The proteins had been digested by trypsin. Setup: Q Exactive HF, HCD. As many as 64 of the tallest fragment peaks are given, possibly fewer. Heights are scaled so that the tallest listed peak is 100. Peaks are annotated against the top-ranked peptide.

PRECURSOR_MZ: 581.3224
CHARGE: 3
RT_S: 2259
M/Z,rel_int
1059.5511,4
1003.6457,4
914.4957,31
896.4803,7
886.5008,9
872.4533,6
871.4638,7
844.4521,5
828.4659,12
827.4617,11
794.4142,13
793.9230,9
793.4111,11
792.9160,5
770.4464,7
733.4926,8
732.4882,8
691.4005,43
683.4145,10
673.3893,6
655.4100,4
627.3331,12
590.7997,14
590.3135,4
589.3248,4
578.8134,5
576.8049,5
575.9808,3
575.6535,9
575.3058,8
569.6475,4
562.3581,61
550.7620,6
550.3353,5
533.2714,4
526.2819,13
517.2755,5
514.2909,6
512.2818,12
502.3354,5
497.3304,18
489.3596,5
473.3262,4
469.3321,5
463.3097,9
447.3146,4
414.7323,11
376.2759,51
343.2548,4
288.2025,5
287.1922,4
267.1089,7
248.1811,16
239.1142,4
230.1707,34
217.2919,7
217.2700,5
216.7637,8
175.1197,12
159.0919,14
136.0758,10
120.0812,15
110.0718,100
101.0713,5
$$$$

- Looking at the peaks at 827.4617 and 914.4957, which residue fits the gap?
  The residue mass of serine (S) is 87.0320, which matches the gap of 87.0340.

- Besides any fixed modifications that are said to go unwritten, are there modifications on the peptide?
  Yes - a TMT 6/10/11-plex tag on the N-terminus and a TMT 6/10/11-plex tag on K11.

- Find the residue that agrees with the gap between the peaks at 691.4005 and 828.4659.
  A gap of 137.0654 fits histidine (H), residue mass 137.0589.

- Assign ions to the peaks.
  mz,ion
376.28,y1 +K(tmt)
562.36,y2 +W
691.40,y3 +E
828.47,y4 +H
414.73,y4(2+)
1059.55,y7 +SGS
287.19,b1 +(tmt)-G
497.33,b3 +PL
683.41,b4 +W
770.45,b5 +S
827.46,b6 +G
914.50,b7 +S
526.28,b8(2+) +H
590.80,b9(2+) +E
673.39,y3-H2O
896.48,b7-H2O
517.28,b8-H2O(2+)
469.33,a3
886.50,a7
575.31,precursor-H2O(3+)
575.65,precursor-NH3(3+)
239.11,internal HE-CO
267.11,internal HE
110.07,imm. H
159.09,imm. W
230.17,tag ion

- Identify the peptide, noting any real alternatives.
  {"(tmt)-GPLWSGSHEWK(tmt)": "confident"}

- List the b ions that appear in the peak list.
  b1, b3, b4, b5, b6, b7, b8 and b9.

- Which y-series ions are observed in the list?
  y1, y2, y3, y4 and y7.

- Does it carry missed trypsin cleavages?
  Zero missed sites.

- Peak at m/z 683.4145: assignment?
  m/z 683.4145 corresponds to b4, i.e. the first 4 residues (GPLW), charge 1+.